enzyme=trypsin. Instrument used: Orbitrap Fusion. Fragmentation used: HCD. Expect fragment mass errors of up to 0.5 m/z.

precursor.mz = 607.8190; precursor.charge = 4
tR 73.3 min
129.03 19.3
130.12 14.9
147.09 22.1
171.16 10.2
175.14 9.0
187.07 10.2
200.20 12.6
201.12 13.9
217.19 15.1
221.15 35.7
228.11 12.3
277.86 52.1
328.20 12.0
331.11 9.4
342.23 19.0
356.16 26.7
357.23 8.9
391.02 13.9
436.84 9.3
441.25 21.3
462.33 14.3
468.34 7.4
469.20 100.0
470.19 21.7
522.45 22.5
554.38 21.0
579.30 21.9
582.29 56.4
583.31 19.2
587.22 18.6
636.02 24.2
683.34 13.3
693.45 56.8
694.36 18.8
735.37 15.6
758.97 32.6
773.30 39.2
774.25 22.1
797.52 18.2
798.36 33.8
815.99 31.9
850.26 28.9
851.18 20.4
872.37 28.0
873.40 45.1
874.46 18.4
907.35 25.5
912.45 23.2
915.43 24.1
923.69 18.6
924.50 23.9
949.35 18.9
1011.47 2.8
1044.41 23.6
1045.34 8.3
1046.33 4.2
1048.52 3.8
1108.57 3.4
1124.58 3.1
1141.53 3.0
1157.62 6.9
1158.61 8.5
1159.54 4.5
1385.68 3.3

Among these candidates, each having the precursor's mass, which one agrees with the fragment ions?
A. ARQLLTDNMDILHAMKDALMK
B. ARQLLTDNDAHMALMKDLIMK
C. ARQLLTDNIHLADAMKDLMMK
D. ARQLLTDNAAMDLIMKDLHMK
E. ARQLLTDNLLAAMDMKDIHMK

Which one? A, ARQLLTDNMDILHAMKDALMK.

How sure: almost certain
Assignments: 469.20 -> b4, 693.45 -> y12^2, 582.29 -> b5, 873.40 -> y15^2, 798.36 -> b7, 758.97 -> y13^2, 815.99 -> y14^2, 356.16 -> b3, 907.35 -> y8, 636.02 -> y11^2, 1044.41 -> y9, 912.45 -> b8, 147.09 -> y1, 579.30 -> y10^2, 470.19 -> b4 isotope, 441.25 -> a4, 129.03 -> y1-18, 583.31 -> b5 isotope, 342.23 -> b6^2, 923.69 -> y16^2, 462.33 -> y4, 391.02 -> y3, 683.34 -> b6, 228.11 -> b2, 328.20 -> a3, 357.23 -> b3 isotope, 1158.61 -> b10, 1045.34 -> y9 isotope, 1157.62 -> y10, 1159.54 -> b10 isotope, 1385.68 -> y12